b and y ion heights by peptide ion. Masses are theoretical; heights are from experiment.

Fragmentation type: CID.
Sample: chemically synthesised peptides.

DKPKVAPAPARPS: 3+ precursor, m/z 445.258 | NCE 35
[
171.095 -- 30 <b3 2+>
203.103 -- 30 <y2>
244.129 -- 60 <b2>
264.150 -- 560 <y5 2+>
299.669 -- 20 <y6 2+>
320.195 -- 50 <b6 2+>
341.182 -- 90 <b3>
348.195 -- 280 <y7 2+>
359.204 -- 80 <y3>
368.721 -- 100 <b7 2+>
383.714 -- 80 <y8 2+>
404.240 -- 420 <b8 2+>
430.241 -- 260 <y4>
433.248 -- 190 <y9 2+>
452.766 -- 30 <b9 2+>
469.277 -- 20 <b4>
488.285 -- 20 <b10 2+>
497.296 -- 20 <y10 2+>
527.294 -- 1000 <y5>
545.822 -- 730 <y11 2+>
566.335 -- 70 <b11 2+>
568.345 -- 60 <b5>
598.331 -- 80 <y6>
609.870 -- 20 <y12 2+>
614.862 -- 50 <b12 2+>
639.382 -- 250 <b6>
695.383 -- 150 <y7>
766.421 -- 30 <y8>
807.472 -- 180 <b8>
865.489 -- 30 <y9>
]

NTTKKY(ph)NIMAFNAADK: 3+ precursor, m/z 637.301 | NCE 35
[
216.098 -- 70 <b2>
262.140 -- 60 <y2>
317.146 -- 20 <b3>
333.177 -- 40 <y3>
368.685 -- 10 <y7 2+>
404.214 -- 60 <y4>
408.686 -- 40 <b6 2+>
434.205 -- 60 <y8 2+>
445.241 -- 20 <b4>
465.708 -- 90 <b7 2+>
490.747 -- 80 <y9 2+>
518.257 -- 130 <y5>
522.250 -- 250 <b8 2+>
573.336 -- 210 <b5>
587.770 -- 350 <b9 2+>
623.289 -- 250 <b10 2+>
665.325 -- 530 <y6>
669.283 -- 10 <y11 2+>
696.823 -- 70 <b11 2+>
733.331 -- 80 <y12 2+>
736.362 -- 1000 <y7>
753.844 -- 60 <b12 2+>
789.363 -- 70 <b13 2+>
797.378 -- 150 <y13 2+>
816.365 -- 80 <b6>
824.881 -- 110 <b14 2+>
847.902 -- 190 <y14 2+>
867.403 -- 760 <y8>
882.395 -- 300 <b15 2+>
898.426 -- 40 <y15 2+>
930.408 -- 50 <b7>
980.487 -- 60 <y9>
1043.492 -- 40 <b8>
1245.570 -- 10 <b10>
]

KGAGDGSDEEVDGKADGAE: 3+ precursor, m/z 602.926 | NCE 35
[
276.119 -- 10 <y3>
381.667 -- 10 <y8 2+>
391.146 -- 20 <y4>
409.170 -- 20 <b9 2+>
431.201 -- 80 <y9 2+>
462.183 -- 20 <y5>
473.691 -- 150 <b10 2+>
486.231 -- 10 <b6>
495.722 -- 10 <y10 2+>
523.225 -- 480 <b11 2+>
560.244 -- 30 <y11 2+>
573.263 -- 20 <b7>
580.739 -- 190 <b12 2+>
590.278 -- 60 <y6>
647.299 -- 170 <y7>
673.297 -- 60 <b14 2+>
688.290 -- 30 <b8>
689.784 -- 20 <y14 2+>
708.815 -- 100 <b15 2+>
762.326 -- 420 <y8>
766.329 -- 180 <b16 2+>
794.840 -- 170 <b17 2+>
817.332 -- 30 <b9>
830.358 -- 1000 <b18 2+>
861.395 -- 70 <y9>
946.375 -- 190 <b10>
1045.443 -- 20 <b11>
]

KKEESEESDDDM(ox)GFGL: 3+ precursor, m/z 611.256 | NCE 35
[
189.123 -- 40 <y2>
336.192 -- 10 <y3>
430.703 -- 30 <b7 2+>
474.219 -- 10 <b8 2+>
531.733 -- 20 <b9 2+>
540.249 -- 20 <y5>
589.246 -- 40 <b10 2+>
602.314 -- 30 <b5>
646.760 -- 20 <b11 2+>
720.278 -- 60 <b12 2+>
731.357 -- 20 <b6>
748.788 -- 140 <b13 2+>
822.323 -- 1000 <b14 2+>
850.833 -- 620 <b15 2+>
860.400 -- 10 <b7>
]

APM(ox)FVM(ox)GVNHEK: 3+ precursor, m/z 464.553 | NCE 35
[
147.113 -- 34 <y1>
169.097 -- 69 <b2>
276.155 -- 69 <y2>
342.177 -- 69 <y6 2+>
413.214 -- 69 <y3>
415.695 -- 172 <y7 2+>
527.257 -- 414 <y4>
538.763 -- 241 <y9 2+>
558.752 -- 103 <b10 2+>
562.269 -- 241 <b5>
612.281 -- 1000 <y10 2+>
623.273 -- 172 <b11 2+>
626.326 -- 34 <y5>
660.807 -- 345 <y11 2+>
683.347 -- 310 <y6>
709.305 -- 69 <b6>
766.326 -- 138 <b7>
]

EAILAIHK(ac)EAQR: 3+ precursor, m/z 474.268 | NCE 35
[
303.178 -- 10 <y2>
374.215 -- 30 <y3>
374.721 -- 20 <b7 2+>
405.714 -- 180 <y6 2+>
462.257 -- 700 <y7 2+>
498.292 -- 1000 <b5>
554.317 -- 220 <y9 2+>
611.376 -- 50 <b6>
]

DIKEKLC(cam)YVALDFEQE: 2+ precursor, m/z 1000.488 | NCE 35
[
405.162 -- 60 <y3>
486.256 -- 60 <b4>
552.230 -- 130 <y4>
575.302 -- 20 <b9 2+>
610.821 -- 30 <b10 2+>
614.351 -- 50 <b5>
667.257 -- 140 <y5>
724.876 -- 110 <b12 2+>
727.435 -- 120 <b6>
780.341 -- 190 <y6>
798.411 -- 50 <b13 2+>
822.385 -- 60 <y13 2+>
851.378 -- 560 <y7>
862.932 -- 140 <b14 2+>
886.432 -- 310 <y14 2+>
887.466 -- 240 <b7>
926.961 -- 280 <b15 2+>
942.974 -- 740 <y15 2+>
950.447 -- 230 <y8>
1050.529 -- 240 <b8>
1113.510 -- 140 <y9>
1149.597 -- 1000 <b9>
1220.634 -- 390 <b10>
1273.541 -- 110 <y10>
1333.718 -- 710 <b11>
1386.625 -- 70 <y11>
1448.745 -- 370 <b12>
1514.720 -- 80 <y12>
1595.814 -- 110 <b13>
1643.762 -- 80 <y13>
1724.856 -- 190 <b14>
]

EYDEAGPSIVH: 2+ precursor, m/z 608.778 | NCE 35
[
255.145 -- 290 <y2>
276.661 -- 40 <y5 2+>
293.113 -- 60 <b2>
340.690 -- 20 <y7 2+>
368.229 -- 140 <y3>
408.140 -- 170 <b3>
455.261 -- 110 <y4>
462.725 -- 90 <y9 2+>
537.183 -- 130 <b4>
544.256 -- 130 <y10 2+>
552.314 -- 1000 <y5>
665.241 -- 150 <b6>
680.373 -- 940 <y7>
809.415 -- 160 <y8>
849.326 -- 20 <b8>
924.442 -- 340 <y9>
962.410 -- 30 <b9>
1061.479 -- 30 <b10>
]

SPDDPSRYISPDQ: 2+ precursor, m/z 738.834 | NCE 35
[
262.103 -- 40 <y2>
300.119 -- 100 <b3>
359.156 -- 350 <y3>
415.146 -- 600 <b4>
446.188 -- 340 <y4>
512.199 -- 10 <b5>
531.764 -- 250 <y9 2+>
559.272 -- 50 <y5>
589.278 -- 10 <y10 2+>
599.231 -- 30 <b6>
608.286 -- 30 <b11 2+>
646.791 -- 50 <y11 2+>
665.799 -- 380 <b12 2+>
695.318 -- 70 <y12 2+>
722.336 -- 90 <y6>
755.332 -- 80 <b7>
878.437 -- 30 <y7>
918.395 -- 50 <b8>
965.469 -- 20 <y8>
1031.479 -- 600 <b9>
1062.521 -- 1000 <y9>
1118.511 -- 460 <b10>
1177.548 -- 60 <y10>
1292.575 -- 20 <y11>
1330.591 -- 80 <b12>
]